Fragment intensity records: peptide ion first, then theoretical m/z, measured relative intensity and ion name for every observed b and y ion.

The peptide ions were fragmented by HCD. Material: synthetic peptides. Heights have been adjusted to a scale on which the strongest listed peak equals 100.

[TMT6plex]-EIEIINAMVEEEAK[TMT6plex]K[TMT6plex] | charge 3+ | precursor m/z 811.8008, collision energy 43
359.213 64 b1
367.270 2 y2(2+)
376.276 30 y1
402.789 9 y3(2+)
467.310 7 y4(2+)
472.297 26 b2
531.832 4 y5(2+)
596.353 4 y6(2+)
601.339 100 b3
645.887 3 y7(2+)
711.407 2 y8(2+)
714.424 63 b4
733.534 9 y2
746.926 2 y9(2+)
803.947 3 y10(2+)
804.571 9 y3
827.508 23 b5
933.613 5 y4
941.551 14 b6
1012.588 12 b7
1062.656 4 y5
1143.628 3 b8
1191.698 6 y6
1242.697 1 b9
1290.767 4 y7
1421.807 2 y8
1492.844 1 y9
1606.887 1 y10

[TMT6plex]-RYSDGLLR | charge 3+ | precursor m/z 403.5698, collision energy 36
175.119 73 y1
193.639 18 b1(2+)
275.171 8 b2(2+)
287.171 3 y5(2+)
288.203 37 y2
318.687 5 b3(2+)
376.200 68 b4(2+)
386.271 4 b1
401.287 14 y3
404.711 63 b5(2+)
458.309 100 y4
461.253 27 b6(2+)
517.795 10 b7(2+)
573.336 30 y5
636.367 3 b3
660.367 24 y6
751.394 11 b4
808.415 23 b5
823.431 19 y7
921.499 8 b6

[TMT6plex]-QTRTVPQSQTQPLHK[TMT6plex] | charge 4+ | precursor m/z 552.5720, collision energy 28
257.171 50 y2(2+)
362.239 50 y4(2+)
376.276 50 y1
513.335 75 y2
628.351 25 b9(2+)
723.471 25 y4
742.905 100 b11(2+)

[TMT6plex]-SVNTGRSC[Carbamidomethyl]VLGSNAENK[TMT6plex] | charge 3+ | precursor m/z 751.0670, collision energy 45
317.202 100 b1
376.276 87 y1
416.271 60 b2
422.746 16 b6(2+)
466.262 8 b7(2+)
490.319 100 y2
530.314 75 b3
546.277 25 b8(2+)
595.811 11 b9(2+)
619.361 40 y3
631.361 39 b4
652.353 11 b10(2+)
680.864 15 b11(2+)
688.383 47 b5
690.398 42 y4
724.380 13 b12(2+)
781.401 39 b13(2+)
782.409 7 y12(2+)
804.441 15 y5
816.920 8 b14(2+)
844.484 8 b6
881.441 8 b15(2+)
891.473 17 y6
938.463 5 b16(2+)
948.495 52 y7
1061.579 21 y8
1160.647 6 y9
1190.615 8 b9
1561.795 7 b13

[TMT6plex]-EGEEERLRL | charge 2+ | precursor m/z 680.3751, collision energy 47
132.102 4 y1
279.198 3 y4(2+)
288.203 65 y2
359.213 61 b1
401.287 24 y3
416.234 29 b2
480.235 23 b6(2+)
536.777 4 b7(2+)
545.277 100 b3
557.388 11 y4
614.828 13 b8(2+)
674.319 83 b4
686.431 8 y5
803.362 49 b5
1001.537 7 y8

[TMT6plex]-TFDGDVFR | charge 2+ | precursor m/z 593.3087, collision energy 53
175.119 100 y1
322.187 15 y2
331.218 33 b1
421.256 49 y3
478.286 15 b2
536.283 1 y4
593.304 50 y5
650.335 11 b4
708.331 2 y6
765.362 31 b5

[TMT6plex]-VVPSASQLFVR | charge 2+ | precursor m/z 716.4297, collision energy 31
175.119 17 y1
329.239 65 b1
421.256 1 y3
428.307 76 b2
502.780 4 y9(2+)
612.392 3 b4
683.429 6 b5
749.430 3 y6
770.461 2 b6
820.468 2 y7
898.520 10 b7
907.500 4 y8
1004.552 100 y9
1011.604 8 b8
1103.621 44 y10
1158.672 7 b9
1257.740 8 b10

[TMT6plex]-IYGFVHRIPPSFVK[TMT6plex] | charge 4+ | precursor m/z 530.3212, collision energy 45
343.254 30 b1
368.217 13 b7(3+)
376.276 100 y1
405.911 1 b8(3+)
438.262 1 b9(3+)
452.279 1 y6(2+)
473.771 4 b6(2+)
475.344 43 y2
506.318 16 b2
538.322 3 y12(3+)
551.822 48 b7(2+)
563.339 41 b3
608.364 8 b8(2+)
622.413 12 y3
655.401 2 y9(2+)
656.890 2 b9(2+)
705.416 3 b10(2+)
709.445 9 y4
710.407 35 b4
748.932 3 b11(2+)
806.497 4 y5
809.476 22 b5
903.550 5 y6
946.535 8 b6

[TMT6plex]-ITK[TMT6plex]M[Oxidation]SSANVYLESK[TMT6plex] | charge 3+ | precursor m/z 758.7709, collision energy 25
343.254 11 b1
376.276 17 y1
401.284 6 b3(2+)
434.753 2 y5(2+)
444.302 2 b2
463.308 45 y2
474.801 6 b4(2+)
518.317 6 b5(2+)
561.833 12 b6(2+)
592.350 49 y3
597.352 17 b7(2+)
654.373 40 b8(2+)
703.908 100 b9(2+)
705.434 47 y4
785.439 49 b10(2+)
841.981 35 b11(2+)
868.498 49 y5
906.503 25 b12(2+)
916.005 2 y12(2+)
950.018 6 b13(2+)
966.529 9 y13(2+)
967.566 11 y6
1081.609 7 y7
1152.646 4 y8
1239.678 2 y9
1326.710 1 y10
1406.808 2 b9

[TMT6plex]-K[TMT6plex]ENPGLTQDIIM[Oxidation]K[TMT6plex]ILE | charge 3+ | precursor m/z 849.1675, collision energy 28
549.340 40 b6(2+)
599.863 20 b7(2+)
663.893 40 b8(2+)
721.406 100 b9(2+)
777.948 80 b10(2+)
834.490 60 b11(2+)
878.522 20 y5
991.606 20 y6

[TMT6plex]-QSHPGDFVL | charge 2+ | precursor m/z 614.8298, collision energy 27
231.170 2 y2
358.229 1 b1
368.701 4 b5(2+)
426.214 40 b6(2+)
445.261 3 b2
499.748 94 b7(2+)
549.282 100 b8(2+)
582.320 49 b3
647.340 25 y6
851.421 3 b6
998.489 1 b7

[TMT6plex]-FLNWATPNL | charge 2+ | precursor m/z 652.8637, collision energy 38
246.145 32 y2
343.198 81 y3
377.239 34 b1
444.245 7 y4
490.323 32 b2
604.366 100 b3
790.445 67 b4
861.482 70 b5
962.530 25 b6

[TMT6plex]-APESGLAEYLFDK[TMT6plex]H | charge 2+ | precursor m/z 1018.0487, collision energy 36
156.077 9 y1
301.207 100 b1
398.260 4 b2
513.335 93 y2
527.303 23 b3
614.335 10 b4
626.332 2 y8(2+)
628.362 19 y3
671.356 13 b5
754.901 1 y11(2+)
775.430 19 y4
784.440 16 b6
855.477 11 b7
867.949 6 y13(2+)
888.514 13 y5
940.514 14 b13(2+)
984.520 18 b8
1051.577 13 y6
1147.583 12 b9
1180.620 7 y7
1251.657 8 y8
1260.667 8 b10
1364.741 1 y9
1407.736 3 b11
1421.763 3 y10
1508.795 4 y11
1522.763 14 b12
1734.890 10 y13